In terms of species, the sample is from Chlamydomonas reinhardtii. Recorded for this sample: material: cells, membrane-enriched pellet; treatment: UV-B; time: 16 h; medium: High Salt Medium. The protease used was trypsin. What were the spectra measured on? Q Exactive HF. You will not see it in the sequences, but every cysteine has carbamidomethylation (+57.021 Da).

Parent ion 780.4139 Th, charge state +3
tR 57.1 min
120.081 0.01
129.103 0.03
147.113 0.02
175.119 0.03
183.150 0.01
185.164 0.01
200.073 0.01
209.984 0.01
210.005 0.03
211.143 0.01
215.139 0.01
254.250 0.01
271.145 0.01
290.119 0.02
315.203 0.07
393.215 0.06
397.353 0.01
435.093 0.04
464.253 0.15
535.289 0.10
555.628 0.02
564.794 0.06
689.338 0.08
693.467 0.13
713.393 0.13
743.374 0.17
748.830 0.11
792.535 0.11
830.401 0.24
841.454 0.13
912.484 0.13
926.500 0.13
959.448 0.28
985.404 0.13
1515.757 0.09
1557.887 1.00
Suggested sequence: KLGIAPIVMSAGELESGNAGEPAK - highly likely, 90%
Modifications: none; Mass error: -0.2 ppm; Precursor neutral mass: 2338.220 Da; Stretches of unproven order: K1-I7, M9-L14, G17-E21, P22-A23
Fragment matches:
  147.113 y1
  315.203 y3
  743.374 y8
  830.401 y9
  959.448 y10
  693.467 b7
  792.535 b8
  129.103 y1-H2O
  290.119 int. MSA